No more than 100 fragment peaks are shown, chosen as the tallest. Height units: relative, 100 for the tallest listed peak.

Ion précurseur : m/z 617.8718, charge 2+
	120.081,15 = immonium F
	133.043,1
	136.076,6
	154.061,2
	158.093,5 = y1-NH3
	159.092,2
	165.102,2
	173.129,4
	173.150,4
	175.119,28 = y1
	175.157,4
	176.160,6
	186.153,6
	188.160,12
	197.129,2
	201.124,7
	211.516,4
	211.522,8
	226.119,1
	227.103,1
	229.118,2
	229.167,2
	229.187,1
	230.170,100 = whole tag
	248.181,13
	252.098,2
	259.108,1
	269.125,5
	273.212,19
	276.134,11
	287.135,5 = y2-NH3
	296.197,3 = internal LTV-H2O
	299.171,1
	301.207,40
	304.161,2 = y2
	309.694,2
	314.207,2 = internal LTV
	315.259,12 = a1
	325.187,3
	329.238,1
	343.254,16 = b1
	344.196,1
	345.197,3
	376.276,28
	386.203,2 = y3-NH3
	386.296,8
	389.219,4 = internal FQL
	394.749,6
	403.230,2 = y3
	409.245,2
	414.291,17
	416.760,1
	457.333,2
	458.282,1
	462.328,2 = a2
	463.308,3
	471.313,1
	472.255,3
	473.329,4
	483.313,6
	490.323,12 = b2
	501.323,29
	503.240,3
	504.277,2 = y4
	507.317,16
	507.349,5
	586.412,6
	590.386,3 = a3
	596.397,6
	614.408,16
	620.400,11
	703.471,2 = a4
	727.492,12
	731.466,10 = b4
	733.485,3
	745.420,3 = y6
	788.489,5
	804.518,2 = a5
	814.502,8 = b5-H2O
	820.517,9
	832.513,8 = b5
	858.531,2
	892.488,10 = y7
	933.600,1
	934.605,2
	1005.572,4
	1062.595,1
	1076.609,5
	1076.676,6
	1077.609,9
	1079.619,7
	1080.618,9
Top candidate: [TMT6plex]-LFQLTVER
Confidence: firm
Also possible: nothing close
Modified residues: a TMT 6/10/11-plex tag on the N-terminus | Monoisotopic mass: 1233.7284 Da | Protein: Vesicular integral-membrane protein VIP36 (Lman2, Q9DBH5) | Residues: 275-282 | Precursor neutral mass: 1233.729 Da

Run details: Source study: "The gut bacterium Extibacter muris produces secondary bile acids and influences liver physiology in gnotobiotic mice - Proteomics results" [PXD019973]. This sample is of Mus musculus origin. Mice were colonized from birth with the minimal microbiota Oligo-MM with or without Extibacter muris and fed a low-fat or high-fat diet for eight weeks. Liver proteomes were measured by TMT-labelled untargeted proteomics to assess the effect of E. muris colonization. Recorded for this sample: material: liver. Proteolytic enzyme: trypsin. Acquisition was done on Q Exactive HF.